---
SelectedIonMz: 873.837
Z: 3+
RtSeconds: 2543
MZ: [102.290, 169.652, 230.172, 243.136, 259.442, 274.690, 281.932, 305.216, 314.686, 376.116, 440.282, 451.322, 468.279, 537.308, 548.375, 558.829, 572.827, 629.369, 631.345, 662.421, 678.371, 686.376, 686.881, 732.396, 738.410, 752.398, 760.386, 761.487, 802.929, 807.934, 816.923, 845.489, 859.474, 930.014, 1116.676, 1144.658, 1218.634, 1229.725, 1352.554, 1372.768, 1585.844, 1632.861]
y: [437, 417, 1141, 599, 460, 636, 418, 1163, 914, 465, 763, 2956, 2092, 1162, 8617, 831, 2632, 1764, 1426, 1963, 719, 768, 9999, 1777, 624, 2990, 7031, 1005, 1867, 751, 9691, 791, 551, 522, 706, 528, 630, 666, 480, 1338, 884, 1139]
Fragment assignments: 451.322 [y1 +K(tmtpro)]; 548.375 [y2 +P]; 274.690 [y2++]; 662.421 [y3 +N]; 761.487 [y4 +V]; 537.308 [b6++]; 1144.658 [b7 +A]; 572.827 [b7++]; 629.369 [b8++ +I]; 1372.768 [b9 +D]; 686.881 [b9++]; 752.398 [b10++ +M]; 1632.861 [b11 +E]; 816.923 [b11++]; 930.014 [b13++ +II]; 1229.725 [y8-H2O]; 678.371 [b9-NH3++]; 243.136 [internal EI]; 376.116 [internal DME]; 305.216 [cleaved tag]
Best hit: (tmtpro)-RLQEQNAIDMEIIVNPK(tmtpro) (confidence 99%)
PTMs: a TMTpro tag on the N-terminus and a TMTpro tag on K17
Theoretical neutral mass: 2618.4711 Da
Intensity explained: 66%
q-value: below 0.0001
Source protein: UTP--glucose-1-phosphate uridylyltransferase (Ugp2, Q91ZJ5)
Species: Mus musculus
Observed mass: 2618.489 Da

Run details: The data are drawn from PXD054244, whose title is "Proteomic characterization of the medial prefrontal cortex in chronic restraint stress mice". The sample was prepared from Mus musculus. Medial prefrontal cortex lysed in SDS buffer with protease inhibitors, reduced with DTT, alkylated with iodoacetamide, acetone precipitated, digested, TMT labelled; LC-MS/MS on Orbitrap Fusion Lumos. Experimental condition: material: medial prefrontal cortex. The digest was prepared with trypsin. Run on Orbitrap Fusion Lumos.